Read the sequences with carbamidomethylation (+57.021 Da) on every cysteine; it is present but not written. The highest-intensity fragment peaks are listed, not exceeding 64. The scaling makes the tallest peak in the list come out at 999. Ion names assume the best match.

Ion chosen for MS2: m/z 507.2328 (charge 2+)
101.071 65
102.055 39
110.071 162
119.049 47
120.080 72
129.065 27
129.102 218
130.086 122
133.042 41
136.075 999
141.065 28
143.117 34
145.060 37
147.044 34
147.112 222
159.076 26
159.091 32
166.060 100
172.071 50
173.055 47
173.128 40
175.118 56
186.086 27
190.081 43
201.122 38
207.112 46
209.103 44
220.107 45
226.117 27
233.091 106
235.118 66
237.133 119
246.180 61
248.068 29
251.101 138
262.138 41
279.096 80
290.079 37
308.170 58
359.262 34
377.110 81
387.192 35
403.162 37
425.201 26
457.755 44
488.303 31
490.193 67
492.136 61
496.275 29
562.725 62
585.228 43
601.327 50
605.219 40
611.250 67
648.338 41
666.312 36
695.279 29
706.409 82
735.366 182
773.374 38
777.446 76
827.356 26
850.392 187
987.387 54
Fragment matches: y1 147.112, y2 246.180, y3 359.262, y4 488.303, y5 648.338, y6 735.366, y7 850.392, b2 279.096, y1-H2O 129.102, y1-NH3 130.086, a2 251.101, internal SC 248.068, internal CE 290.079, internal SCE 377.110, internal CEL 403.162, internal SCEL 490.193, internal DSCE 492.136, imm. E 102.055, imm. C(cam) 133.042, imm. Y 136.075
Best hit: YDSCELVK
How sure: very strong, 99%
Mods: only the fixed ones; Molecular formula: C43H68N10O16S; Calculated mass: 1012.4535 Da; Error: -2.5 ppm; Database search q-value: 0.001; Protein: S-formylglutathione hydrolase (LOC116303122, A0A6P8IPS6); Termini: one end was not made by the enzyme; Residues the ladder does not order: none

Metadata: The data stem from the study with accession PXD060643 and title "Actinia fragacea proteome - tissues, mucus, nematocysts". Taxon: Actinia fragacea. Recorded for this sample: extract: SDT buffer protein extract, trypsin digest. Cleaved with trypsin. The fragmentation method was HCD, and the measurements were made on Q Exactive HF.